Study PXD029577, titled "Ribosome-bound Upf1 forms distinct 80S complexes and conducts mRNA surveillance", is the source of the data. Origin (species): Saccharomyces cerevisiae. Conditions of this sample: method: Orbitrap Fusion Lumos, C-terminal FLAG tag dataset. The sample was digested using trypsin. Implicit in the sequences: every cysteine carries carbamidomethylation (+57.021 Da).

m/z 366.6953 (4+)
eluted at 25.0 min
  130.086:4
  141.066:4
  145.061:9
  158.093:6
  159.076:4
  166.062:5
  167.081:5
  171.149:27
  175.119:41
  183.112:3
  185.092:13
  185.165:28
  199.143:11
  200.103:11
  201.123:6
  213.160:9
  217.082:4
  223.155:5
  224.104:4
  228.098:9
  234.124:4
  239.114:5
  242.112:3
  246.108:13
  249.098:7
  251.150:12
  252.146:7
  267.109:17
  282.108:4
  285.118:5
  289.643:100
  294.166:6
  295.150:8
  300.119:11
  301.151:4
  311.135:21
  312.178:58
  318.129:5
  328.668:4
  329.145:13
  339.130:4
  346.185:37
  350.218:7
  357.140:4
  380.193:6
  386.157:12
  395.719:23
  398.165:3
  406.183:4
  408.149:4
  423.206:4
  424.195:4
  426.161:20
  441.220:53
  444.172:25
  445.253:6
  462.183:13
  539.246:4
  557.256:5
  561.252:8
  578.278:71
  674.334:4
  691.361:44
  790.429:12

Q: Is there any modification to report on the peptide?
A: No modification to report.

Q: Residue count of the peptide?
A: Residues: 13.

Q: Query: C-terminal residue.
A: That is arginine (R).

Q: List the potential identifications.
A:
#1 SGTTDLVVLHEHR	99%

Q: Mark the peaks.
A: 141.07 internal GT-H2O, 145.06 b2, 158.09 y1-NH3, 159.08 internal GT, 171.15 internal VV-CO, 175.12 y1, 185.17 internal LV-CO, 199.14 internal VV, 213.16 internal LV, 217.08 internal TD, 223.16 internal LH-CO, 228.10 b3-H2O, 239.11 internal HE-CO, 246.11 b3, 249.10 internal HE-H2O, 251.15 internal LH, 267.11 internal HE, 289.64 y4²⁺, 294.17 y2-H2O, 295.15 y2-NH3, 300.12 internal TTD-H2O, 312.18 y2, 318.13 internal TTD, 329.15 b4-H2O, 346.19 y5²⁺, 350.22 internal VLH, 380.19 internal LHE, 395.72 y6²⁺, 423.21 y3-H2O, 424.20 y3-NH3, 441.22 y3, 444.17 b5-H2O, 445.25 y7²⁺, 462.18 b5, 557.26 b6-H2O, 561.25 y4-NH3, 578.28 y4, 674.33 b7, 691.36 y5, 790.43 y6